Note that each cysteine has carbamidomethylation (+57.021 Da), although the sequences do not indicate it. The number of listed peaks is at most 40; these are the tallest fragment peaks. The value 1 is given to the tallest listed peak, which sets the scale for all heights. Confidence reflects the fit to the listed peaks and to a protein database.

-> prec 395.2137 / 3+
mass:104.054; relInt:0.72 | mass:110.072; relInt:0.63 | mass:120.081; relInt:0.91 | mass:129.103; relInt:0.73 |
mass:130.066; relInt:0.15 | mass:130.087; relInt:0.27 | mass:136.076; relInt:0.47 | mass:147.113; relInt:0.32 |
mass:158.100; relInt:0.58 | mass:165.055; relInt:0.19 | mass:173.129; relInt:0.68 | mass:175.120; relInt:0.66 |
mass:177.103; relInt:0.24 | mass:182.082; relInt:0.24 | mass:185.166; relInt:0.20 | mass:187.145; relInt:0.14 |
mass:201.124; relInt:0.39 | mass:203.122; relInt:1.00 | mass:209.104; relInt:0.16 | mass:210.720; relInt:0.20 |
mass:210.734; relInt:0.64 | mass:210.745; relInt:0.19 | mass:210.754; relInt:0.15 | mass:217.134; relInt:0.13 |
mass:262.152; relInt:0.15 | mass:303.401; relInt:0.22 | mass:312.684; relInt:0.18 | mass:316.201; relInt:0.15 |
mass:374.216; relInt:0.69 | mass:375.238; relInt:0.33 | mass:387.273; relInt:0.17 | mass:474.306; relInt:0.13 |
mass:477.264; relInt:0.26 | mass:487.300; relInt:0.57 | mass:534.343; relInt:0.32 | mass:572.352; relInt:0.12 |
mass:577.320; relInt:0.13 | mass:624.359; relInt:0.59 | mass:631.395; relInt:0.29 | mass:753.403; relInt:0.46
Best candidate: MVSLEHIAQR
P(correct): 0.99
PTMs: none | Chemical formula: C50H86N16O15S | Calculated mass: 1182.6179 Da | Mass error: +1.1 ppm | Share of listed intensity explained: 39% | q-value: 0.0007 | Protein: ATP-binding cassette sub-family D member 1 (Abcd1, Q7JUN3) | Species: Drosophila melanogaster | Observed mass: 1182.619 Da | Residues the ladder does not order: M1-V2, S3-L4, A8-Q9
What each peak is: imm(M) (104.05), imm(H) (110.07), y1 (175.12), a2 (203.12), y5²⁺ (312.68), y3 (374.22), y8²⁺ (477.26), y4 (487.30), y5 (624.36), y6 (753.40)

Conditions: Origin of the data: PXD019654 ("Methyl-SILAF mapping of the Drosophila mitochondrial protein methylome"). Origin (species): Drosophila melanogaster. Larvae grown on holidic food with light or isotope-labelled serine; total larval proteins reduced, alkylated, trypsin-digested, desalted on C18; LC-MS/MS on Q Exactive HF. Proteins were proteolysed with trypsin. Acquired with HCD fragmentation.